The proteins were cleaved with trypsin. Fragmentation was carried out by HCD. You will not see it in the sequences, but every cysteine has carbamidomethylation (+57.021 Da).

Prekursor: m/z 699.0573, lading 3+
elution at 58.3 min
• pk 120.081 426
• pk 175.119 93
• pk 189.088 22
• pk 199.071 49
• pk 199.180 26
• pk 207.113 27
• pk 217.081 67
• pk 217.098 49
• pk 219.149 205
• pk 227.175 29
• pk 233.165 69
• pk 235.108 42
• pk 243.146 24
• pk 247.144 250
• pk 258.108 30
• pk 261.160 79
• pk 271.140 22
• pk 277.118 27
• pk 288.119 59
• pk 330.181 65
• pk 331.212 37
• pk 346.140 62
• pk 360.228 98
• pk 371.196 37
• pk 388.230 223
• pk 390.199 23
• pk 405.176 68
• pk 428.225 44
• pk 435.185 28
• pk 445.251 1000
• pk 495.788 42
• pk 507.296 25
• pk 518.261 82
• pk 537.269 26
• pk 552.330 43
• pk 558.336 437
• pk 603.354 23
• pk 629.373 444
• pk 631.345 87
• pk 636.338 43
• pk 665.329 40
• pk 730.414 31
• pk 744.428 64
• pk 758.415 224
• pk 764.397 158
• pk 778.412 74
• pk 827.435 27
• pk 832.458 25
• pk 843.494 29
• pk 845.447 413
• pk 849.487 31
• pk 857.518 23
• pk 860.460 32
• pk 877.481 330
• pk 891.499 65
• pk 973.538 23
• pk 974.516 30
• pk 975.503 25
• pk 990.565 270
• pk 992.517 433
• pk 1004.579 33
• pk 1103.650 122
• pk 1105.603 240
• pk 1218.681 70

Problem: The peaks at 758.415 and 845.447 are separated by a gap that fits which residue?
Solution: The peaks are 87.032 apart, matching serine (S) with residue mass 87.032.

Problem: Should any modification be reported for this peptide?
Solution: Negative.

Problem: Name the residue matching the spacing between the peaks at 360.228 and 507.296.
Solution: Delta = 147.068; match: phenylalanine (F) (residue mass 147.068).

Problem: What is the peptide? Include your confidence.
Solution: VFLFEQIIIFSEALGGGVR, 0.99

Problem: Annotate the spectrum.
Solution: y1 = 175.119, y3 = 331.212, y4 = 388.230, y5 = 445.251, y6 = 558.336, y7 = 629.373, y8 = 758.415, y9 = 845.447, y10 = 992.517, y11 = 1105.603, y12 = 1218.681, y14²⁺ = 730.414, b2 = 247.144, b3 = 360.228, b4 = 507.296, b5 = 636.338, b6 = 764.397, b7 = 877.481, b8 = 990.565, b9 = 1103.650, y5-NH3 = 428.225, y8-NH3²⁺ = 371.196, y9-H2O = 827.435, b7-NH3 = 860.460, b8-NH3 = 973.538, a2 = 219.149, a7 = 849.487, internal SE-CO = 189.088, internal SE-H2O = 199.071, internal II-CO = 199.180, internal FS-CO = 207.113, internal SE = 217.081, internal FS-H2O = 217.098, internal II = 227.175, internal FL-CO = 233.165, internal FS = 235.108, internal EQ = 258.108, internal FL = 261.160, internal GGGV = 271.140, internal FE = 277.118, internal SEA = 288.119, internal FEQ = 405.176, internal FSEA = 435.185, internal LFEQ = 518.261, internal FLFE = 537.269, immonium F = 120.081

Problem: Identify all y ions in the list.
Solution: y1, y3, y4, y5, y6, y7, y8, y9, y10, y11, y12 and y14.

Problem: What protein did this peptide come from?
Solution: Rho guanine nucleotide exchange factor 25 (ARHGEF25, Q86VW2), residues 381 to 399.

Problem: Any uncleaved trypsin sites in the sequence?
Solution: Zero.